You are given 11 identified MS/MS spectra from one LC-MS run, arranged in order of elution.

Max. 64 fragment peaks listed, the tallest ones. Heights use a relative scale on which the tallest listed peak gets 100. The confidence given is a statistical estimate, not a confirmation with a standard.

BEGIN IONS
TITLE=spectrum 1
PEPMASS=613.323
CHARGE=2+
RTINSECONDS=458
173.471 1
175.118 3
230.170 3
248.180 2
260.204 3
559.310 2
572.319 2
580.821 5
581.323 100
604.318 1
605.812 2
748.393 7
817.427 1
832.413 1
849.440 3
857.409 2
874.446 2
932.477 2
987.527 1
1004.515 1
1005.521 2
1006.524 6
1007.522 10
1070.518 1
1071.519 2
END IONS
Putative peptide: (tmt)-M(ox)TSTSQGLR
Chance of being right: 90%
Ion assignments: 175.118 y1, 230.170 cleaved tag, 581.323 precursor-CH4SO++, 604.318 precursor-H2O++, 748.393 y7, 817.427 b6-CH4SO, 832.413 y8-NH3, 849.440 y8, 874.446 b7-CH4SO, 987.527 b8-CH4SO

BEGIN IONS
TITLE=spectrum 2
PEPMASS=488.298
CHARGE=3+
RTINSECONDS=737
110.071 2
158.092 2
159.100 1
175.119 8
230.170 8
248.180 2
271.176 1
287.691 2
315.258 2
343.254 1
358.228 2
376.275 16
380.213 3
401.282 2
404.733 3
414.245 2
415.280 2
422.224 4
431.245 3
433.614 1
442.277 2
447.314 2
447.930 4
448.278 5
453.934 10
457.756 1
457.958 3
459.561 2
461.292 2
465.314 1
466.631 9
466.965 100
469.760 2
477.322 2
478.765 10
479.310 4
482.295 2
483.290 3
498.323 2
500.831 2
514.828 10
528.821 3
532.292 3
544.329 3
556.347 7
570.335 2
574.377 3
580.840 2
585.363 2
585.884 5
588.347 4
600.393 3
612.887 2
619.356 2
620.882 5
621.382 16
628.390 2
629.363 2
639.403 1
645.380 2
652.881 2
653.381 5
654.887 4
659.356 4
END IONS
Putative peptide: (tmt)-IK(tmt)EGAAM(ox)IR
Chance of being right: 90%
Ion assignments: 158.092 y1-NH3, 175.119 y1, 230.170 cleaved tag, 271.176 y2-NH3, 315.258 a1, 343.254 b1, 415.280 b3++, 442.277 y4-CH4SO, 466.965 precursor-CH4SO+++, 479.310 b5++, 482.295 precursor-H2O+++, 514.828 b6++, 570.335 y6-CH4SO, 588.347 b7++

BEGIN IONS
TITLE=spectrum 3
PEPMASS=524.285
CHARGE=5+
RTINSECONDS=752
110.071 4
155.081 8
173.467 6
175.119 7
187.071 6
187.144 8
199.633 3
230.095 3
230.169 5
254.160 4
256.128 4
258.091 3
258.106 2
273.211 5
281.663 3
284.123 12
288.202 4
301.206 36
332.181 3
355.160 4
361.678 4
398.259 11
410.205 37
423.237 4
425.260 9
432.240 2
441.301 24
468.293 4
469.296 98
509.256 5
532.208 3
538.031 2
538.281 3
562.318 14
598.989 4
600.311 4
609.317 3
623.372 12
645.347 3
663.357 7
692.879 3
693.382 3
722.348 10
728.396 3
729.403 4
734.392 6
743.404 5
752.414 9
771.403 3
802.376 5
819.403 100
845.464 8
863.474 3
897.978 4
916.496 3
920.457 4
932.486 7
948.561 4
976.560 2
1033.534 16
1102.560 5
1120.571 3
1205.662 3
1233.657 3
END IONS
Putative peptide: (tmt)-APAPGEAPRPPNTVTIPC(cam)HHIR
Chance of being right: 99%
Ion assignments: 110.071 imm(H), 155.081 int PG, 175.119 y1, 187.071 int GE, 230.095 int PC(cam)-CO, 230.169 cleaved tag, 254.160 int PR, 258.091 int PC(cam), 258.106 int GEA, 273.211 a1, 281.663 y4++, 284.123 int PGE, 288.202 y2, 301.206 b1, 355.160 int APGE, 361.678 y5++, 398.259 b2, 410.205 y6++, 425.260 y3, 441.301 a3, 469.296 b3, 532.208 int PC(cam)HH, 562.318 y4, 598.989 y15+++, 623.372 b5, 663.357 int PRPPNT, 692.879 b12++, 693.382 b12++ isotope, 722.348 y5, 743.404 b13++, 752.414 b6, 771.403 y13++, 802.376 y6-NH3, 819.403 y6, 897.978 y15++, 932.486 y7, 1033.534 y8, 1233.657 y10

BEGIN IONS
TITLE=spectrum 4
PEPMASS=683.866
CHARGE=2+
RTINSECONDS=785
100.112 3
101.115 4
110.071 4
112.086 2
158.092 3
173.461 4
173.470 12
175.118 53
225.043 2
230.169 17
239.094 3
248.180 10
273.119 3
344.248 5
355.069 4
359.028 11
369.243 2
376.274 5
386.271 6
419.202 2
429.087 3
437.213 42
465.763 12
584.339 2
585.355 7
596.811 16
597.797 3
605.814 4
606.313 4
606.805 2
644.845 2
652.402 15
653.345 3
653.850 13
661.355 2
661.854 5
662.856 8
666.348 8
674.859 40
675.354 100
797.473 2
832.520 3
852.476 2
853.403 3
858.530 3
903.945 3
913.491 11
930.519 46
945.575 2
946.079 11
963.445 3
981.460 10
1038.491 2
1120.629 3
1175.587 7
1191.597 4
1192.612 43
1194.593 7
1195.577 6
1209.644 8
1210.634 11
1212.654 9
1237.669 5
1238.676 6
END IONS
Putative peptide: (tmt)-RQSLTDFDR
Chance of being right: 90%
Ion assignments: 112.086 imm(R-NH3), 158.092 y1-NH3, 175.118 y1, 230.169 cleaved tag, 273.119 y2-NH3, 386.271 b1, 419.202 y3-H2O, 437.213 y3, 465.763 b6++, 584.339 b3-NH3, 596.811 b8++, 674.859 precursor-H2O++, 675.354 precursor-NH3++, 853.403 y7, 913.491 b6-NH3, 930.519 b6, 963.445 y8-H2O, 981.460 y8, 1175.587 b8-NH3, 1192.612 b8

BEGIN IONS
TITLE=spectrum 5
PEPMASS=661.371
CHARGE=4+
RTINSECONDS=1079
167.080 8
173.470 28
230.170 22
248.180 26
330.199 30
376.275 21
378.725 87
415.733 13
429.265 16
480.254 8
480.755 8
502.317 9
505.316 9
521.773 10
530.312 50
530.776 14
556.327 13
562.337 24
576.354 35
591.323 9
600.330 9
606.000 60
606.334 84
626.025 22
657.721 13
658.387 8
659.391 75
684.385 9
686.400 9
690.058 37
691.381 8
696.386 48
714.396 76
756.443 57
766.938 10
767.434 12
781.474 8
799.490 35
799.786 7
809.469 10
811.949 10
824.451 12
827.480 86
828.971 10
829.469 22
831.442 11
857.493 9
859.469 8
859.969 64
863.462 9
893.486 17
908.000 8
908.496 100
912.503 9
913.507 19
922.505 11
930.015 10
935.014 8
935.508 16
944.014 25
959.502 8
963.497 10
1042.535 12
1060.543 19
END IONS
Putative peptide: (tmt)-AQTPSLPPYK(tmt)DETPPGEK(tmt)
Chance of being right: 99%
Ion assignments: 230.170 cleaved tag, 330.199 y4++, 376.275 y1, 378.725 y5++, 429.265 b2, 502.317 a3, 505.316 y2, 530.312 b3, 562.337 y3, 606.000 y12+++, 606.334 y12+++ isotope, 659.391 y4, 686.400 a5, 696.386 b5-H2O, 714.396 b5, 756.443 y5, 799.490 a6, 809.469 b6-H2O, 827.480 b6, 828.971 b11++, 857.493 y6, 859.969 y11++, 893.486 b12++, 908.496 y12++, 935.014 b13-H2O++, 935.508 b13-NH3++, 944.014 b13++, 959.502 int PPYK(tmt)DE, 963.497 int PYK(tmt)DET

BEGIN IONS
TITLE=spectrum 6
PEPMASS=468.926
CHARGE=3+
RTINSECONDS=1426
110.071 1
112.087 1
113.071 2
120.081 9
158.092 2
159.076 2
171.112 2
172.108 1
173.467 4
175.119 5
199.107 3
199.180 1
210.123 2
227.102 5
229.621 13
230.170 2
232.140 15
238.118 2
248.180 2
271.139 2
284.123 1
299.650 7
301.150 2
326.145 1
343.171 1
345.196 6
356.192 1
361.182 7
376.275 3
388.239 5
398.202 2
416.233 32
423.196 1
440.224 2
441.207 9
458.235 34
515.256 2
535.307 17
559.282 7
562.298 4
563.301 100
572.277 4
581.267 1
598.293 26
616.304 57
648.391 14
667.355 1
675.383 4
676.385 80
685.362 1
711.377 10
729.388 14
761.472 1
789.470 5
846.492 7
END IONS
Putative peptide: (tmt)-DAFLIGTPEGR
Chance of being right: 99%
Ion assignments: 112.087 imm(R-NH3), 120.081 imm(F), 158.092 y1-NH3, 159.076 int GT, 171.112 int IG, 175.119 y1, 199.107 int TP, 227.102 int PE, 229.621 y4++, 230.170 cleaved tag, 232.140 y2, 271.139 y5-H2O++, 284.123 int PEG, 299.650 y6-H2O++, 343.171 y3-H2O, 345.196 b1, 356.192 y7-H2O++, 361.182 y3, 388.239 a2, 416.233 b2, 440.224 y4-H2O, 441.207 y4-NH3, 458.235 y4, 535.307 a3, 559.282 y5, 563.301 b3, 598.293 y6-H2O, 616.304 y6, 648.391 a4, 676.385 b4, 711.377 y7-H2O, 729.388 y7, 761.472 a5, 789.470 b5, 846.492 b6

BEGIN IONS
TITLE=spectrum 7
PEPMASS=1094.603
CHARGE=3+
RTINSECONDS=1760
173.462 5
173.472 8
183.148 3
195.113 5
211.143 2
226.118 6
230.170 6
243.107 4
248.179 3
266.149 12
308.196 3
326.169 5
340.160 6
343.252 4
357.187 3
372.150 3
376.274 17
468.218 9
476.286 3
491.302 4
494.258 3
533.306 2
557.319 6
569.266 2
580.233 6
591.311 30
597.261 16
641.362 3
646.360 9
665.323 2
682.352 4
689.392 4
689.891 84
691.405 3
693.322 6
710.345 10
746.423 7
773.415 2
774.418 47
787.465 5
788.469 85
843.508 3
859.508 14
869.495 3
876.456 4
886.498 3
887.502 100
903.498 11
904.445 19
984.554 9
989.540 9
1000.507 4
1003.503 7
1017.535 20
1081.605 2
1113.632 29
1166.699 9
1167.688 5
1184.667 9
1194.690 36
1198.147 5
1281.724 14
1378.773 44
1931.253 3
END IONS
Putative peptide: (tmt)-ISSEQLPPLPQNQELPPAPIDPSIDK(tmt)
Chance of being right: 99%
Ion assignments: 183.148 int LP-CO, 195.113 int PP, 211.143 int LP, 226.118 int PQ, 230.170 cleaved tag, 243.107 int QN, 266.149 int PPA, 308.196 int LPP, 326.169 int PID, 340.160 int PQN, 343.252 b1, 372.150 int NQE, 376.274 y1, 468.218 int PQNQ, 476.286 int PPAPI, 491.302 y2, 494.258 int PAPID, 533.306 int PPLPQ, 557.319 y8++, 591.311 int PPAPID, 597.261 int PQNQE, 641.362 y10++, 646.360 b4, 689.891 y11++, 710.345 int PQNQEL, 746.423 a5, 774.418 b5, 788.469 y5, 859.508 a6, 869.495 b6-H2O, 887.502 b6, 903.498 y6, 984.554 b7, 1081.605 b8, 1113.632 y8, 1166.699 a9, 1184.667 y9, 1194.690 b9, 1198.147 y20++, 1281.724 y10, 1378.773 y11

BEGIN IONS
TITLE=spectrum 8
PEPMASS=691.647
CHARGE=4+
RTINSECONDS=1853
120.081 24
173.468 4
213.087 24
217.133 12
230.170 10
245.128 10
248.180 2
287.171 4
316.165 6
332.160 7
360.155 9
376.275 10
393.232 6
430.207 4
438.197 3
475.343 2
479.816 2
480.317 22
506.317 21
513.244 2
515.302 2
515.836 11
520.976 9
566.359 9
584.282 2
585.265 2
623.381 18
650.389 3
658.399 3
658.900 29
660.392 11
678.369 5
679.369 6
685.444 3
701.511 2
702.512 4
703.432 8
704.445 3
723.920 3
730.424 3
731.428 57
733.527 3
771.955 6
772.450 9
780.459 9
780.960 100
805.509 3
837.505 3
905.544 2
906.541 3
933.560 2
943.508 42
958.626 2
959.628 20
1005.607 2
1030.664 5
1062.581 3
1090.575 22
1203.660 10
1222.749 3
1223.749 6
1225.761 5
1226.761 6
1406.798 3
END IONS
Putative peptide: (tmt)-YLPGAPDFIPFANTAPEK(tmt)K(tmt)
Chance of being right: 99%
Ion assignments: 120.081 imm(F), 213.087 int PD, 217.133 int PF-CO, 230.170 cleaved tag, 245.128 int PF, 316.165 int PFA, 360.155 int PDF, 376.275 y1, 393.232 b1, 430.207 int PFAN, 438.197 int PGAPD, 480.317 y4++, 506.317 b2, 515.836 y5++, 520.976 y10+++, 566.359 y6++, 585.265 int PGAPDF, 623.381 y7++, 650.389 y8-NH3++, 658.900 y8++, 660.392 b4, 703.432 a5, 723.920 y9-NH3++, 731.428 b5, 733.527 y2, 771.955 y10-H2O++, 772.450 y10-NH3++, 780.960 y10++, 837.505 y11++, 943.508 b7, 959.628 y4, 1030.664 y5, 1062.581 a8, 1090.575 b8, 1203.660 b9

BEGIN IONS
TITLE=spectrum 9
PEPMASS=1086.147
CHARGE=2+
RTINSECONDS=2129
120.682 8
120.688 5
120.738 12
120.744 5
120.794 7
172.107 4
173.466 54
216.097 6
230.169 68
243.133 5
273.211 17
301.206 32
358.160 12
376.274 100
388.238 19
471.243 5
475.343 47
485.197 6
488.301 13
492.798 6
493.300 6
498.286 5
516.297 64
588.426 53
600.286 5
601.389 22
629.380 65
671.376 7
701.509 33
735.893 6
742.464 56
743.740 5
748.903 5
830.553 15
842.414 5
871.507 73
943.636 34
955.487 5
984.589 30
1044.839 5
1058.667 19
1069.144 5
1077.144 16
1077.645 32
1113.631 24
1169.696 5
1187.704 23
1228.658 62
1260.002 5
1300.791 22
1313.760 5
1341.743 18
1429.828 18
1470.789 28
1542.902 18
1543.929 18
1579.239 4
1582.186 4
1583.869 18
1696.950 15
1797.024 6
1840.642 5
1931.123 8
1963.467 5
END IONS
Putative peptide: (tmt)-ASQILELEDLEILVK(tmt)
Chance of being right: 99%
Ion assignments: 216.097 int SQ, 230.169 cleaved tag, 243.133 int LE, 273.211 a1, 301.206 b1, 358.160 int LED, 376.274 y1, 388.238 b2, 471.243 int LEDL, 475.343 y2, 488.301 a3, 498.286 b3-H2O, 516.297 b3, 588.426 y3, 601.389 a4, 629.380 b4, 701.509 y4, 742.464 b5, 830.553 y5, 871.507 b6, 943.636 y6, 984.589 b7, 1058.667 y7, 1077.144 precursor-H2O++, 1077.645 precursor-H2O++ isotope, 1113.631 b8, 1169.696 y8-H2O, 1187.704 y8, 1228.658 b9, 1300.791 y9, 1341.743 b10, 1429.828 y10, 1470.789 b11, 1542.902 y11, 1583.869 b12, 1696.950 b13

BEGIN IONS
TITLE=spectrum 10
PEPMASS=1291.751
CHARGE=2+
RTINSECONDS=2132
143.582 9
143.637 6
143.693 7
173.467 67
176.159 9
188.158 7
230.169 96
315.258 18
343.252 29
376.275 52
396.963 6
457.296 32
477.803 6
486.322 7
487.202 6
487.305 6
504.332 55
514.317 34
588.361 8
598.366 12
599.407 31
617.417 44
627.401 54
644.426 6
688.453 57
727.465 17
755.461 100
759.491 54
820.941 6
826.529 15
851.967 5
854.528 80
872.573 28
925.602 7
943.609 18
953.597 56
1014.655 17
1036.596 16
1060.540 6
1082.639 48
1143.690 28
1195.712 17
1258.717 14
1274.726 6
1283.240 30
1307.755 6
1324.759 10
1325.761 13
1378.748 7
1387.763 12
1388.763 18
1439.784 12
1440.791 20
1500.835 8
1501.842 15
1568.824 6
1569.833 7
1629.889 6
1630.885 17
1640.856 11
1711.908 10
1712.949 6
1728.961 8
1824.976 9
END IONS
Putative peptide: (tmt)-LNGLQVVELEDEAALAALQK(tmt)
Chance of being right: 90%
Ion assignments: 230.169 cleaved tag, 315.258 a1, 343.252 b1, 376.275 y1, 457.296 b2, 486.322 a3, 487.202 int ELED, 487.305 y2-NH3, 504.332 y2, 514.317 b3, 599.407 y3-H2O, 617.417 y3, 627.401 b4, 688.453 y4, 727.465 a5, 755.461 b5, 759.491 y5, 826.529 a6, 854.528 b6, 872.573 y6, 925.602 a7, 943.609 y7, 953.597 b7, 1014.655 y8, 1082.639 b8, 1143.690 y9, 1195.712 b9, 1258.717 y10, 1283.240 precursor-NH3++, 1324.759 b10, 1325.761 b10 isotope, 1387.763 y11, 1388.763 y11 isotope, 1439.784 b11, 1440.791 b11 isotope, 1500.835 y12, 1568.824 b12, 1569.833 b12 isotope, 1629.889 y13, 1728.961 y14

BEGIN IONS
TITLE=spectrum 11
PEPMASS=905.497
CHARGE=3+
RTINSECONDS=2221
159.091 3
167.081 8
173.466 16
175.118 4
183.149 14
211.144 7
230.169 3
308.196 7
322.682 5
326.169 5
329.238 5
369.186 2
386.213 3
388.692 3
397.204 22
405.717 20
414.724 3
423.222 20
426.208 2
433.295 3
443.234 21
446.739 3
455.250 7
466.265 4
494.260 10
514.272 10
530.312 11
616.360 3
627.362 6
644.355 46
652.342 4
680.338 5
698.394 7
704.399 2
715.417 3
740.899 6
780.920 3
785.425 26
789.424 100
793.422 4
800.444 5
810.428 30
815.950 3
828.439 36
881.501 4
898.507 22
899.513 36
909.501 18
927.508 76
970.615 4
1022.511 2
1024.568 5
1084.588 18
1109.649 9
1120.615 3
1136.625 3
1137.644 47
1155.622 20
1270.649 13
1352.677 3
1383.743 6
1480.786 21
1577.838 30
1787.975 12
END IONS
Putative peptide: (tmt)-VSNNPSVPLPPLDAWLSALAGPNR
Chance of being right: 99%
Ion assignments: 159.091 imm(W), 175.118 y1, 183.149 int PL-CO, 211.144 int PL, 230.169 cleaved tag, 308.196 int PLP, 326.169 int PLD, 329.238 b1, 369.186 y3-NH3, 386.213 y3, 397.204 int PLDA, 423.222 int PPLD, 426.208 y4-NH3, 443.234 y4, 494.260 int PPLDA, 514.272 y5, 530.312 b3, 616.360 a4, 627.362 y6, 644.355 b4, 680.338 int PPLDAW, 698.394 y7, 740.899 y14++, 785.425 y8, 789.424 y15++, 800.444 a6, 810.428 b6-H2O, 828.439 b6, 898.507 y9, 899.513 a7, 909.501 b7-H2O, 927.508 b7, 1024.568 b8, 1084.588 y10, 1109.649 a9, 1120.615 b9-NH3, 1137.644 b9, 1155.622 y11, 1270.649 y12, 1383.743 y13, 1480.786 y14, 1577.838 y15, 1787.975 y17

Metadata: The sample comes from Thermochaetoides thermophila. The peptides come from proteins digested with trypsin. Mass spectrometer: Q Exactive Plus. Fragmentation method: HCD.